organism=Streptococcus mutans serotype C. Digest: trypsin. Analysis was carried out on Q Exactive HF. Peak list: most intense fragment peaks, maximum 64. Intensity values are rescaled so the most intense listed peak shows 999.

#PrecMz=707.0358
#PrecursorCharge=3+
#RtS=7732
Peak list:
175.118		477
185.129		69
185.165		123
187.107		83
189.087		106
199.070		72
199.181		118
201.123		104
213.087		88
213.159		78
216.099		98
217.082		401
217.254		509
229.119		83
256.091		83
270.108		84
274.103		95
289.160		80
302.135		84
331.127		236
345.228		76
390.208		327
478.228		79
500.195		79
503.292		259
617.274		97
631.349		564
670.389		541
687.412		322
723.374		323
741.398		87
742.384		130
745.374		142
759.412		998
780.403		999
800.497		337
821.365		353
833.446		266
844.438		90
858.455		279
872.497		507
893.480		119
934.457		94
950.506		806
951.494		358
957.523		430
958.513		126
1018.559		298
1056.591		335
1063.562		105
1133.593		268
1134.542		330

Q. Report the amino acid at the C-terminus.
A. R = arginine.

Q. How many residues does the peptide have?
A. 18 amino acid residues.

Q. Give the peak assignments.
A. {"175.118": "y1", "289.160": "y2", "390.208": "y3", "503.292": "y4", "631.349": "y5", "759.412": "y6", "872.497": "y7", "478.228": "b4", "821.365": "b7", "934.457": "b8", "741.398": "y6-H2O", "742.384": "y6-NH3"}

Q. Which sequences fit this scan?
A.
1. SFKDVDEIEALLQQITNR (secure)

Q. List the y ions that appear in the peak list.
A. y1, y2, y3, y4, y5, y6 and y7.

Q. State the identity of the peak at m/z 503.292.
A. The ion y4 accounts for m/z 503.292: the last 4 residues (ITNR), charge 1+.